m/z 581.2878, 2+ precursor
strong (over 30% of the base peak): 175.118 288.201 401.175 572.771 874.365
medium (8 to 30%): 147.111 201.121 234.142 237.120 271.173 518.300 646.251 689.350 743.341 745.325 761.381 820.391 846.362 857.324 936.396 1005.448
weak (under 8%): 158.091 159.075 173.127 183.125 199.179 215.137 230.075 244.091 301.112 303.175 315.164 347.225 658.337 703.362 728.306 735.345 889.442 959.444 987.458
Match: REDNMVEIR, 99%
Modifications: none; Monoisotopic mass: 1160.5608 Da; Intensity explained: 58%; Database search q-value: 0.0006
Identified fragments:
874.37	b7
288.20	y2
572.77	precursor-NH3^2
175.12	y1
401.18	b3
745.33	b6
646.25	b5
271.17	y2-NH3
987.46	b8
158.09	y1-NH3
728.31	b6-NH3
230.08	int DN

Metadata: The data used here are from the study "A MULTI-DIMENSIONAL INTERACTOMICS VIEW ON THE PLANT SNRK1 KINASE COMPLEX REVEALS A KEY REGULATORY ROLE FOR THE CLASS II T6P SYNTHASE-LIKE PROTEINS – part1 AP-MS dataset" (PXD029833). The sample was prepared from Arabidopsis thaliana. The protein sample was treated with trypsin for digestion.